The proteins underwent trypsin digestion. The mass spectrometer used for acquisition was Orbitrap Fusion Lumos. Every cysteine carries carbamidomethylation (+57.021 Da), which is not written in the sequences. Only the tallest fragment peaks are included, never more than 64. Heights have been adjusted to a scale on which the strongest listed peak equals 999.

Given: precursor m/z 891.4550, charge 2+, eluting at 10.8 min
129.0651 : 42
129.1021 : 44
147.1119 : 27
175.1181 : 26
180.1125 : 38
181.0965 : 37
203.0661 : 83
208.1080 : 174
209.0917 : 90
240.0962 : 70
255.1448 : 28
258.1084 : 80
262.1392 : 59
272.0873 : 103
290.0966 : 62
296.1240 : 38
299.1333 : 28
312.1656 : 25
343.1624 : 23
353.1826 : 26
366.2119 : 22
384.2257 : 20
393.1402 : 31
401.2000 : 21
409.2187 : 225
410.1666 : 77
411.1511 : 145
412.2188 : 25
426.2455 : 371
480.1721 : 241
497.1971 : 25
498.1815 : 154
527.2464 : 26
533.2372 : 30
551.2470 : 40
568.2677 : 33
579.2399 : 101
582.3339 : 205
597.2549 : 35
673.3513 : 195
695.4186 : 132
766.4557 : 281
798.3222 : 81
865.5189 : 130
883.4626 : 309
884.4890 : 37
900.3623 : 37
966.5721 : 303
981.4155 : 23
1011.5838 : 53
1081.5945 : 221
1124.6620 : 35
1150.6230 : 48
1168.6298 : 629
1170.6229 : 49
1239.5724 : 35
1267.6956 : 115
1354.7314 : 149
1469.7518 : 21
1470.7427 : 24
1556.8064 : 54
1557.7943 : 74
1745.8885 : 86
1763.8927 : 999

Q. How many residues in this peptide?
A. It contains 18 residues.

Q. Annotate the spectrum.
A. y1 (175.12) | y4 (426.25) | y6 (582.33) | y7 (695.42) | y8 (766.46) | y9 (865.52) | y10 (966.57) | y11 (1081.59) | y12 (1168.63) | y13 (1267.70) | y14 (1354.73) | y15 (1469.75) | y2-NH3 (255.14) | y3-NH3 (312.17) | y4-NH3 (409.22) | y12-H2O (1150.62) | b2-H2O (208.11) | b2-NH3 (209.09) | b3-NH3 (296.12) | b4-H2O (410.17) | b4-NH3 (411.15) | b5-H2O (497.20) | b5-NH3 (498.18) | b6-NH3 (597.25) | b8-H2O (798.32) | b9-NH3 (900.36) | b13-H2O (1239.57) | int(SD) (203.07) | int(SDS-H2O) (272.09) | int(SDS) (290.10) | y15 isotope (1470.74)

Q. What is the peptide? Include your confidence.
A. QPSDSVSDTVALGVPGPR
Assignment confidence: 0.99